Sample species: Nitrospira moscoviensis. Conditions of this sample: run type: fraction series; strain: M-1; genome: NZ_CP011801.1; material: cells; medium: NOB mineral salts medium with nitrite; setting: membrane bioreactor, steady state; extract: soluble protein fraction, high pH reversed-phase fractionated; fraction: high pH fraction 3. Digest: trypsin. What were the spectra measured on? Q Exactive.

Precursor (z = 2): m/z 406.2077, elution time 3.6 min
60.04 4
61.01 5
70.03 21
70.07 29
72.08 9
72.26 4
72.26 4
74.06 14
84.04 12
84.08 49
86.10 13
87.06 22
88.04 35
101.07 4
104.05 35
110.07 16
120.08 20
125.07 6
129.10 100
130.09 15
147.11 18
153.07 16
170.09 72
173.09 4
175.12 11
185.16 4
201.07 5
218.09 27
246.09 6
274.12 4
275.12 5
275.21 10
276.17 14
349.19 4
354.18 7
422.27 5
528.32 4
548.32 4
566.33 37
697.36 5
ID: NMGSFKK
Est. probability: 0.99
Alternatives: none
Molecular formula: C35H58N10O10S
Monoisotopic mass: 810.4058 Da
Bond coverage: 5 of 6
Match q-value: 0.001
Taxon: Nitrospira moscoviensis
Peak identities:
| m/z | ion |
|---|---|
| 147.11 | y_1 |
| 275.21 | y_2 |
| 422.27 | y_3 |
| 566.33 | y_5 |
| 349.19 | y_6(2+) |
| 246.09 | b_2 |
| 129.10 | y_1-H2O |
| 130.09 | y_1-NH3 |
| 548.32 | y_5-H2O |
| 87.06 | a_1 |
| 218.09 | a_2 |
| 60.04 | immonium S |
| 84.08 | immonium K-NH3 |
| 104.05 | immonium M |
| 120.08 | immonium F |